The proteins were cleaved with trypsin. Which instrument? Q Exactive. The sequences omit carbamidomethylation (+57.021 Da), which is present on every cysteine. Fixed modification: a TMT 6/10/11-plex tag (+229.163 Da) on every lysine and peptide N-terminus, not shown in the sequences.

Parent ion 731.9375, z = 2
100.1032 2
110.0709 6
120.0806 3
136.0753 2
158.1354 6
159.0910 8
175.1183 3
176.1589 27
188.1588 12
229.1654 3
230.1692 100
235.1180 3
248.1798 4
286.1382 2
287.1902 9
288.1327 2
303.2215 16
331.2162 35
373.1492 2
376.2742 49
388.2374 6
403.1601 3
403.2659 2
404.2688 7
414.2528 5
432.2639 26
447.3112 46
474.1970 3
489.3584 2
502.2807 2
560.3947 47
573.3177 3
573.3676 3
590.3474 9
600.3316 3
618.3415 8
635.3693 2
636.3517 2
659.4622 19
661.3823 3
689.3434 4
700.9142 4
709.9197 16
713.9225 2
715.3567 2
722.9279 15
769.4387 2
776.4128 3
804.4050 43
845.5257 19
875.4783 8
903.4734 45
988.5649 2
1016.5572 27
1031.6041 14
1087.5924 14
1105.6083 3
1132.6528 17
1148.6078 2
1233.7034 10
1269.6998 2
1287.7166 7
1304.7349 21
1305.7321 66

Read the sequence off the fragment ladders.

With m/z 731.9375 and charge 2+, the precursor has a neutral mass of 1461.860 Da.

Start at 19.018 (water plus a proton) and follow the y series from the C-terminus:
y1 376.2742: +357.2564 = K(+229.16)
y2 447.3112: +71.0370 = A
y3 560.3947: +113.0835 = L/I
y4 659.4622: +99.0675 = V
y(n) 845.5257: +186.0635 = a gap consistent with W, or A + D, or E + G
y(n) 1031.6041: +186.0784 = W
y(n) 1132.6528: +101.0487 = T
Mass difference, last y ion to MH+: 330.21 = T with the terminal +229.16

Start at 1.007 (a proton) and follow the b series from the N-terminus:
b1 331.2162: +330.2089 = T with the terminal +229.16
b2 432.2639: +101.0477 = T
b3 618.3415: +186.0776 = W
b(n) 804.4050: +186.0635 = a gap consistent with W, or A + D, or E + G
b(n) 903.4734: +99.0684 = V
b(n) 1016.5572: +113.0838 = L/I
b(n) 1087.5924: +71.0352 = A
Subtracting water and the last b ion from MH+: 357.26 = K(+229.16)

Putting the steps together: TTW(186.0635 Da)VLAK. This is not a full sequence. I and L are not distinguished.

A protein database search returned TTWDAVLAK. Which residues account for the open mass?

Gap 186.0635 -> DA (186.064)
The whole peptide comes to 1461.860 Da, against 1461.860 measured.

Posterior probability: 99%
Ion assignments: [(376.2742, "y1"), (447.3112, "y2"), (560.3947, "y3"), (659.4622, "y4"), (845.5257, "y6"), (1031.6041, "y7"), (1132.6528, "y8"), (331.2162, "b1"), (432.2639, "b2"), (618.3415, "b3"), (804.4050, "b5"), (903.4734, "b6"), (1016.5572, "b7"), (1087.5924, "b8"), (414.2528, "b2-H2O"), (600.3316, "b3-H2O"), (715.3567, "b4-H2O"), (303.2215, "a1"), (404.2688, "a2"), (590.3474, "a3"), (776.4128, "a5"), (875.4783, "a6"), (988.5649, "a7"), (722.9279, "p-H2O²⁺"), (286.1382, "internal DAV"), (288.1327, "internal TW"), (373.1492, "internal WDA"), (403.1601, "internal TWD"), (474.1970, "internal TWDA"), (159.0910, "immonium W"), (230.1692, "intact tag")]